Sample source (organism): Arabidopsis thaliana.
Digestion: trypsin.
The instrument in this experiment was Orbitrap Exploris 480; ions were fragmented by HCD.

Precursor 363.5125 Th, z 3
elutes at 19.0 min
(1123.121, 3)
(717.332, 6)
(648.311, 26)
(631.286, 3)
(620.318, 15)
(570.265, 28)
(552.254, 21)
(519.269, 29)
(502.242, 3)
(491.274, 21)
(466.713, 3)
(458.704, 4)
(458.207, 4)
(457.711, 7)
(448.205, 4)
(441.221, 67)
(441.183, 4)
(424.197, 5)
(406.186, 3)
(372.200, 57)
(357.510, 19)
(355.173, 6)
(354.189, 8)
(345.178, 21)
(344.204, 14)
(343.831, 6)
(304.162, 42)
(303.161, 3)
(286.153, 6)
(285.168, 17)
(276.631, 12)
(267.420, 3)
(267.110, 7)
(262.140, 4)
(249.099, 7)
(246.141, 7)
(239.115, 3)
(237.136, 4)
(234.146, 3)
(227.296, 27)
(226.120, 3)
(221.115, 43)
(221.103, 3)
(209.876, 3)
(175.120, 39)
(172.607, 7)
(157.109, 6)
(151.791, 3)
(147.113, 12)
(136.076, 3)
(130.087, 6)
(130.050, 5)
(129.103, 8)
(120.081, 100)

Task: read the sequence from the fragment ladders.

With m/z 363.5125 and charge 3+, the precursor has a neutral mass of 1087.516 Da.

The y-ion series, read from the C-terminus, with a start of 19.018 (water plus a proton):
y1 175.120: +156.102 = R
y2 304.162: +129.042 = E
y3 441.221: +137.059 = H
y4 570.265: +129.044 = E
y5 717.332: +147.067 = F
Gap between the last y ion and the whole peptide (MH+): 371.19 = a gap, not read here

Beginning at a proton (1.007), read the b ions from the N-terminus:
b2 285.168: +284.161 = maybe Q + R; order not shown
b3 372.200: +87.032 = S
b4 519.269: +147.069 = F
b5 648.311: +129.042 = E
Last b ion to whole peptide (MH+, less water): 422.20 = a gap, not read here

Reading, N- to C-terminus: {284.161}SFEHER (unresolved stretches are given as masses).

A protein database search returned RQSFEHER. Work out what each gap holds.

RQ weighs 284.160, for the gap of 284.161.
Whole peptide: calculated 1087.516 Da, measured 1087.516.

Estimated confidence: very strong
Fragment matches:
175.120	y1
304.162	y2
441.221	y3
221.115	y3++
570.265	y4
717.332	y5
466.713	y7++
285.168	b2
372.200	b3
519.269	b4
648.311	b5
457.711	b7++
157.109	y1-H2O
286.153	y2-H2O
424.197	y3-NH3
552.254	y4-H2O
276.631	y4-H2O++
458.207	y7-NH3++
354.189	b3-H2O
355.173	b3-NH3
502.242	b4-NH3
631.286	b5-NH3
344.204	a3
491.274	a4
620.318	a5
357.510	precursor-H2O+++
239.115	internal EH-CO
249.099	internal EH-H2O
267.110	internal EH
120.081	imm. F